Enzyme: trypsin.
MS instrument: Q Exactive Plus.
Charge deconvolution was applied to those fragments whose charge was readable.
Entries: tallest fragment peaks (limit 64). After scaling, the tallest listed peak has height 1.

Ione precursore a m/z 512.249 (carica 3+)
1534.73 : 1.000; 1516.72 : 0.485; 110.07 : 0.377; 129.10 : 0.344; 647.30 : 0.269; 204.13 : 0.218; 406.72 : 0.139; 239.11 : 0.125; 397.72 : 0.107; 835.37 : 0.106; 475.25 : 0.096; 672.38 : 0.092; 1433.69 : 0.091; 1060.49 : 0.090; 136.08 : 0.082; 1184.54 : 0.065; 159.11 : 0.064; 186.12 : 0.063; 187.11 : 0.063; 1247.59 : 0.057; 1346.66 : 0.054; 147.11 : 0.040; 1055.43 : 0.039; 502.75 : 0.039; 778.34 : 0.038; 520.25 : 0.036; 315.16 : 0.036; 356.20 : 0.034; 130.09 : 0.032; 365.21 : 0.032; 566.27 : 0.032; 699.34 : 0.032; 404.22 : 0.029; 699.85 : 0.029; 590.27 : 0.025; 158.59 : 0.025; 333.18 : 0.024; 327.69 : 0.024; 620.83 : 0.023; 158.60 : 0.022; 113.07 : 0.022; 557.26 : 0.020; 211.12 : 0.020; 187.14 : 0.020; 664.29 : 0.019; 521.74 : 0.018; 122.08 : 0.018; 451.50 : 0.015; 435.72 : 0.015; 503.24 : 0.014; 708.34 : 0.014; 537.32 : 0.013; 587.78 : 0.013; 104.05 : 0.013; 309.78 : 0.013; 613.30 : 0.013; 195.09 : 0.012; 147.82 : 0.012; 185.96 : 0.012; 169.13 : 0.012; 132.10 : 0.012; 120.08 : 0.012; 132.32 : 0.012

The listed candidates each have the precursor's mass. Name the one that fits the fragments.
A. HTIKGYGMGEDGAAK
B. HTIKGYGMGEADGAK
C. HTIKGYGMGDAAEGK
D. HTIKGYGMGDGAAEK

HTIKGYGMGDAAEGK, option C. Looking at matched b and y ions, we get 9 for A, 9 for B, 15 for C and 11 for D.

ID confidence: very high
Peak assignments:
147.11 y1
204.13 y2
333.18 y3
404.22 y4
475.25 y5
590.27 y6
647.30 y7
778.34 y8
835.37 y9
1055.43 y11
699.34 y14 2+
239.11 b2
537.32 b5
1060.49 b10
566.27 b11 2+
129.10 y1-H2O
130.09 y1-NH3
186.12 y2-H2O
187.11 y2-NH3
315.16 y3-H2O
435.72 b8-H2O 2+
521.74 b10-H2O 2+
557.26 b11-H2O 2+
1184.54 b12-H2O
211.12 a2
1534.73 precursor
104.05 M immonium
110.07 H immonium
136.08 Y immonium